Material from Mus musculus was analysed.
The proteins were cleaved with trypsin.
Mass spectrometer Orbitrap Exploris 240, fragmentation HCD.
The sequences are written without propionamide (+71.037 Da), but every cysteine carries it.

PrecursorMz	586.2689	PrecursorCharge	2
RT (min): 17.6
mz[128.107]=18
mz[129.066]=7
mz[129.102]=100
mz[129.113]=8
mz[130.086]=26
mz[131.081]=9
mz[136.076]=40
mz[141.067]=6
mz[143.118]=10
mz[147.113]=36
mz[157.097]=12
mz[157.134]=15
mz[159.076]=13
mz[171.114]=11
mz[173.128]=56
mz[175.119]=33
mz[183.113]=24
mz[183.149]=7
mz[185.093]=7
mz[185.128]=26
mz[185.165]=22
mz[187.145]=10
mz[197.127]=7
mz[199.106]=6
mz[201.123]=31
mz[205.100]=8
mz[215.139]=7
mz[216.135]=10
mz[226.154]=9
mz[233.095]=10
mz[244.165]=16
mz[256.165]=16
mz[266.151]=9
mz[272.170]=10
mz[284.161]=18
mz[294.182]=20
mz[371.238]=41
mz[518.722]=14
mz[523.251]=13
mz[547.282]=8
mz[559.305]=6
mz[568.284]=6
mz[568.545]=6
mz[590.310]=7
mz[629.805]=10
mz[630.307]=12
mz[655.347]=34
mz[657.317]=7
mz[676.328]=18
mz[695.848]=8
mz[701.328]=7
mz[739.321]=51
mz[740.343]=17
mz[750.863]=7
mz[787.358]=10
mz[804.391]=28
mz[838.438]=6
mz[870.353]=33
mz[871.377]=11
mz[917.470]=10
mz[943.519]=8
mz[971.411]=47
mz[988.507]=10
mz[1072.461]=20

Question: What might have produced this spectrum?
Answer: VTTMSENDFK
Confidence: 0.99
Competing matches: none

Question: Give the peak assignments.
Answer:
y1-H2O	129.102
y1-NH3	130.086
y1	147.113
a2	173.128
b2-H2O	183.113
b2	201.123
b3-H2O	284.161
y2	294.182
y4	523.251
y6	739.321
y8	971.411
y9	1072.461
Apparently also in the isolation window: LAAIQESGVER, charge 2, m/z 586.82; its peaks: y1 175.119, b2 185.128, b3 256.165, y5 547.282, y6 676.328, y8 917.470, y9 988.507